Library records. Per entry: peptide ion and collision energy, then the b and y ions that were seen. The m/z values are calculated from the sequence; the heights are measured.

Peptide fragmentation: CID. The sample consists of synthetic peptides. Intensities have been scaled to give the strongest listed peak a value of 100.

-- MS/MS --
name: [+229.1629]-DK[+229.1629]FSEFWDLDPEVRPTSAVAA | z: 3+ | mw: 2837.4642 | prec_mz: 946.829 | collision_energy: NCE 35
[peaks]
1741.884(2) b_10; 1626.857(1) b_9; 1440.733(2) y_14; 1398.746(1) b_7; 1339.697(4) b_19^2; 1325.706(5) y_13;
1290.163(4) b_18^2; 1247.644(2) y_20^2; 1212.667(5) b_6; 1112.078(3) b_14^2; 1097.595(35) y_11; 1065.598(1) b_5;
1034.027(2) b_13^2; 984.493(5) b_12^2; 887.444(1) y_16^2; 871.500(100) y_9; 813.932(6) b_9^2; 772.431(2) y_8;
757.390(38) b_8^2; 699.877(6) b_7^2; 606.815(7) y_12^2; 533.303(4) b_5^2; 468.781(1) b_4^2; 345.197(1) b_1

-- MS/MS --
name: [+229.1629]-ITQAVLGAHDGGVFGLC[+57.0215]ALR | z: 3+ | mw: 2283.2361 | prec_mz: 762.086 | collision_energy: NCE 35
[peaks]
1542.785(4) y_15; 1429.700(10) y_14; 1372.679(2) y_13; 1301.642(20) y_12; 1292.716(2) b_11; 1164.583(84) y_11;
1120.668(2) b_9; 1055.569(27) b_19^2; 1049.556(100) y_10; 999.027(10) b_18^2; 992.535(25) y_9; 983.609(88) b_8;
971.502(4) y_19^2; 963.509(12) b_17^2; 935.513(22) y_8; 920.978(4) y_18^2; 912.572(43) b_7; 856.949(24) y_17^2;
855.550(49) b_6; 836.445(98) y_7; 826.952(16) b_15^2; 798.441(22) b_14^2; 771.896(12) y_15^2; 742.466(88) b_5;
724.907(71) b_13^2; 715.354(16) y_14^2; 689.376(59) y_6; 686.843(16) y_13^2; 651.325(59) y_12^2; 646.862(24) b_11^2;
643.398(51) b_4; 632.355(16) y_5; 582.795(8) y_11^2; 560.837(39) b_9^2; 525.282(4) y_10^2; 519.271(16) y_4;
496.771(2) y_9^2; 444.302(6) b_2; 359.240(6) y_3; 345.192(4) y_6^2; 343.254(12) b_1; 288.203(2) y_2

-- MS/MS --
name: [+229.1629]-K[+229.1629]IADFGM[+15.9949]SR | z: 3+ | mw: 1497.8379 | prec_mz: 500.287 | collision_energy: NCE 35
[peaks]
662.870(7) b_8^2; 619.354(7) b_7^2; 613.276(20) y_5; 545.837(7) b_6^2; 443.792(100) b_4^2; 386.278(7) b_3^2;
294.218(7) b_1^2

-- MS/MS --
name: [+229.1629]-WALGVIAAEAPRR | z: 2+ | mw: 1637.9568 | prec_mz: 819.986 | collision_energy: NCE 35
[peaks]
1464.852(67) b_12; 1308.751(2) b_11; 1223.722(9) y_12; 1211.699(16) b_10; 1152.685(7) y_11; 1140.661(44) b_9;
1039.601(13) y_10; 1011.619(11) b_8; 982.579(7) y_9; 940.582(14) b_7; 883.511(14) y_8; 869.545(22) b_6;
770.427(48) y_7; 756.461(100) b_5; 732.930(25) b_12^2; 699.390(9) y_6; 657.392(18) b_4; 628.353(4) y_5;
612.365(4) y_12^2; 600.371(22) b_3; 576.846(4) y_11^2; 520.304(9) y_10^2; 499.310(32) y_4; 491.793(4) y_9^2;
487.287(22) b_2; 442.259(4) y_8^2; 428.273(4) y_3; 416.250(17) b_1; 350.198(2) y_6^2; 331.220(3) y_2